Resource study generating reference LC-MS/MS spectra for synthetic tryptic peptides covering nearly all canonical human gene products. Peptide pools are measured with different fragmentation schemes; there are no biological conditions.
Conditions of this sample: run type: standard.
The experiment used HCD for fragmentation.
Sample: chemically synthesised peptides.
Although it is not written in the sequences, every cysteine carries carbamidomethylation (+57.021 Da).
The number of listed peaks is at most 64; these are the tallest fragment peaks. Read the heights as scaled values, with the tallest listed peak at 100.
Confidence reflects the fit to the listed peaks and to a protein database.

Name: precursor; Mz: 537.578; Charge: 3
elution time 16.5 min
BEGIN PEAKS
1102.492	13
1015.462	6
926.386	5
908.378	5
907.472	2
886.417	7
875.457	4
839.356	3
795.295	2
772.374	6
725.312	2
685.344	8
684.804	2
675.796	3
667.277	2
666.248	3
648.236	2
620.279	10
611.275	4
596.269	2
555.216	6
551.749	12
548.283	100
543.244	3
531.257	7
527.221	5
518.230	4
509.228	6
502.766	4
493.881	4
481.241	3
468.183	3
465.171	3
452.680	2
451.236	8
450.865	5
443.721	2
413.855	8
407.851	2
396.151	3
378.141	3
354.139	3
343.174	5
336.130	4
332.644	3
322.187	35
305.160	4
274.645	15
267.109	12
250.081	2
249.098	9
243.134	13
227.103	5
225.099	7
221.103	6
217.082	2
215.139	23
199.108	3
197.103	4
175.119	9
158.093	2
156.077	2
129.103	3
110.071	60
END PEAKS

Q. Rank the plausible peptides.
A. LEEHSENSHPEFR, firm

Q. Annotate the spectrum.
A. [(110.071, "immonium H"), (158.093, "y1-17"), (175.119, "y1"), (197.103, "internal HS-28"), (199.108, "internal PE-28"), (215.139, "a2"), (217.082, "internal SE"), (225.099, "internal HS"), (227.103, "internal PE"), (243.134, "b2"), (249.098, "internal EH-18"), (267.109, "internal EH"), (274.645, "y4^2+"), (305.160, "y2-17"), (322.187, "y2"), (336.130, "internal EHS-18"), (343.174, "y5^2+"), (354.139, "internal EHS"), (378.141, "internal EEH-18"), (396.151, "internal EEH"), (413.855, "y10^3+"), (468.183, "internal HSEN"), (531.257, "y4-17"), (548.283, "y4"), (551.749, "y9^2+"), (596.269, "b5"), (611.275, "y10-18^2+"), (620.279, "y10^2+"), (675.796, "y11-18^2+"), (684.804, "y11^2+"), (685.344, "y5"), (725.312, "b6"), (772.374, "y6"), (839.356, "b7"), (886.417, "y7"), (908.378, "b8-18"), (926.386, "b8"), (1015.462, "y8"), (1102.492, "y9")]